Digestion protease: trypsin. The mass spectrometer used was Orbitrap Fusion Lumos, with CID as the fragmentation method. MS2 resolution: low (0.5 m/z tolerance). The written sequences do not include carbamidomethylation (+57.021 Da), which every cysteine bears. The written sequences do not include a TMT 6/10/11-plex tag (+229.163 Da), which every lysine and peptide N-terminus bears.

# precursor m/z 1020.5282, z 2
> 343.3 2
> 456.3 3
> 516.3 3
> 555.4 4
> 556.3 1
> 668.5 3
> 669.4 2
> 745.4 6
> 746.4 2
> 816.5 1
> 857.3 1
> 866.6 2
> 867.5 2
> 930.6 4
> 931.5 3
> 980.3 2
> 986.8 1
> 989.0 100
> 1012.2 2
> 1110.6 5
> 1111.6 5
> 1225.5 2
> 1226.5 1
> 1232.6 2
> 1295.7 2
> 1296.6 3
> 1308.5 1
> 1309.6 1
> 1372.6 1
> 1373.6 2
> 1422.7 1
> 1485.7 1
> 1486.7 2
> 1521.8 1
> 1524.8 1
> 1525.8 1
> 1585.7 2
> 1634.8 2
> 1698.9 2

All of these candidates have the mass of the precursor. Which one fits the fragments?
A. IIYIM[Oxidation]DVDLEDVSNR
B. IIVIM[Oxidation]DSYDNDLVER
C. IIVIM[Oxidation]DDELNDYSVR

IIVIM[Oxidation]DSYDNDLVER, listed as B. The b and y ion matches total 3 for A, 13 for B and 10 for C.

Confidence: high
Labelled peaks: b1 at 343.3, b2 at 456.3, y4 at 516.3, b3 at 555.4, b3 iso1 at 556.3, b4 at 668.5, y6 at 745.4, y6 iso1 at 746.4, b6 at 930.6, y9 at 1110.6, b9 at 1295.7, b11 at 1524.8